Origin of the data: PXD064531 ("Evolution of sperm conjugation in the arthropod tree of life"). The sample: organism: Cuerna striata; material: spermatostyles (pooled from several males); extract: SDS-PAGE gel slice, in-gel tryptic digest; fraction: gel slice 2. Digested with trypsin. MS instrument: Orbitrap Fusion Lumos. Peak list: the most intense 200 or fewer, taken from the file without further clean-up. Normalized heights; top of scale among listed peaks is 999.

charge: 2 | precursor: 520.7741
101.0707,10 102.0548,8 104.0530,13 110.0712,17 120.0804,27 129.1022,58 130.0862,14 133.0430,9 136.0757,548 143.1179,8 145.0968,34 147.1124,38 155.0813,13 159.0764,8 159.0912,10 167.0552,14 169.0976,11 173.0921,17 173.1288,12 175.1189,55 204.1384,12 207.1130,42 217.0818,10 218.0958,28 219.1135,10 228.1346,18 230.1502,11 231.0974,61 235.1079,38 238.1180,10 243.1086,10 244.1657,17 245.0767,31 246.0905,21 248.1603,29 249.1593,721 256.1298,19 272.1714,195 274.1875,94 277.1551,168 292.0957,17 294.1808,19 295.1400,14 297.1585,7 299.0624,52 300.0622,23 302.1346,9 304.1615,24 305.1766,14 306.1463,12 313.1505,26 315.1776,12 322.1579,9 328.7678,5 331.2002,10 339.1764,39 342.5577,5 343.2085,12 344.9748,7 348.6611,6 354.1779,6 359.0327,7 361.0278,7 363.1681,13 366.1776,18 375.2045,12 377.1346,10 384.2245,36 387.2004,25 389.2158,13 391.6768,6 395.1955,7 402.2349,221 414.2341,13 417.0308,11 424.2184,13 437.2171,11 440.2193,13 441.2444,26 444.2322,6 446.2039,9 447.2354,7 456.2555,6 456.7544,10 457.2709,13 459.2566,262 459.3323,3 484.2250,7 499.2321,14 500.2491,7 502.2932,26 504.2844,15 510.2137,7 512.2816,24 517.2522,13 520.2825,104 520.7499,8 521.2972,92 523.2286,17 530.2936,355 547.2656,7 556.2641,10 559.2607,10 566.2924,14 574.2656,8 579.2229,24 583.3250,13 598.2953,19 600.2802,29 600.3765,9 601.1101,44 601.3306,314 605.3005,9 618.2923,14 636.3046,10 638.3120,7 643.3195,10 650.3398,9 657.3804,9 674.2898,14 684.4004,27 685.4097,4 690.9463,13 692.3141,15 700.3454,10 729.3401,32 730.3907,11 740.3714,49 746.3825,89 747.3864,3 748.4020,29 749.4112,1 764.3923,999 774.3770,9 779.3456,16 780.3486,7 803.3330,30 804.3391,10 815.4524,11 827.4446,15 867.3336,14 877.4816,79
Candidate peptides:
1. YIYAAGPGTK (prob. 99%)
Mods: none; Mass error: -0.2 ppm; Matched intensity: 67%; Bond coverage: 8 of 9; Precursor neutral mass: 1039.534 Da; Order not fixed by the main ion series: P7-G8
Assigned peaks: 129.1022 y1-H2O | 130.0862 y1-NH3 | 136.0757 imm(Y) | 147.1124 y1 | 155.0813 int GP | 159.0764 int GT | 207.1130 int YA-CO | 230.1502 y2-H2O | 235.1079 int YA | 238.1180 int PGT-H2O | 248.1603 y2 | 249.1593 a2 | 256.1298 int PGT | 277.1551 b2 | 297.1585 int AAGP | 306.1463 int YAA | 313.1505 int GPGT | 363.1681 int YAAG | 384.2245 y4-H2O | 402.2349 y4 | 440.2193 b3 | 441.2444 y5-H2O | 459.2566 y5 | 512.2816 y6-H2O | 530.2936 y6 | 583.3250 y7-H2O | 601.3306 y7 | 746.3825 y8-H2O | 747.3864 y8-H2O 13C | 764.3923 y8 | 877.4816 y9